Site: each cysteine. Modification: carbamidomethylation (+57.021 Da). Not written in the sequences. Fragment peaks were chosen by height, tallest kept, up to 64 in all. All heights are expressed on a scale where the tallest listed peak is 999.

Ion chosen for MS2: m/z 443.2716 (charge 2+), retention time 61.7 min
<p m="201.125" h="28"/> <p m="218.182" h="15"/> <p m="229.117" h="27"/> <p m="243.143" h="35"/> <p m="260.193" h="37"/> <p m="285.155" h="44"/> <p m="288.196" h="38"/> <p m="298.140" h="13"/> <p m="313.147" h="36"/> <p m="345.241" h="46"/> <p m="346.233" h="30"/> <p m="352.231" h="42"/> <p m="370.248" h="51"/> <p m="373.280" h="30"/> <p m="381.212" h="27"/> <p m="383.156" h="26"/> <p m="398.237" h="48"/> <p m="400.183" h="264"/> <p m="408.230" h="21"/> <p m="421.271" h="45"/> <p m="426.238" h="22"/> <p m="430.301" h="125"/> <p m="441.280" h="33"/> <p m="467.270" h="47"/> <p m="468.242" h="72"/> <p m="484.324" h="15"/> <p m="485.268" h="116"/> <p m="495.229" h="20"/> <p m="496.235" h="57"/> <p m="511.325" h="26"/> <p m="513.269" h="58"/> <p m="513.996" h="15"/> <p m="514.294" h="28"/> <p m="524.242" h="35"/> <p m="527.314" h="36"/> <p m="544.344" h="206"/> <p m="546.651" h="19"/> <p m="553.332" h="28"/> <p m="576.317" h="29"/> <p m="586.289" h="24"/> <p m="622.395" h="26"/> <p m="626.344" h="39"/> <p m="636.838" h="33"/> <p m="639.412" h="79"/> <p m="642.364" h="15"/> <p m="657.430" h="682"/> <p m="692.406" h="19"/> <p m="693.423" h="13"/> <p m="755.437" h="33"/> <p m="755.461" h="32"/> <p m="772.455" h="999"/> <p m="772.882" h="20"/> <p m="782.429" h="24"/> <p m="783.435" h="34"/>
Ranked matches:
1) IDLNGIIK - secure
Modified residues: none
Chemical formula: C40H72N10O12
Matched intensity: 71%
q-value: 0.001
Protein: Translocation and assembly module TamB C-terminal domain-containing protein (SAMN05444388_10262, A0A1M5IEC4)
Residues: 795-802
Protein's organism: Flavobacterium johnsoniae
Peak labels: a2 = 201.125, b2 = 229.117, y2 = 260.193, int LNG = 285.155, y3 = 373.280, int LNGI = 398.237, int DLNG = 400.183, y4 = 430.301, a5 = 485.268, b5-NH3 = 496.235, b5 = 513.269, y5-NH3 = 527.314, y5 = 544.344, b6 = 626.344, y6 = 657.430, y7-NH3 = 755.437, y7 = 772.455

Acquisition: In terms of species, the sample is from Flavobacterium johnsoniae. Sample conditions: medium: CYE medium. Digest: trypsin. Data were collected on timsTOF Pro.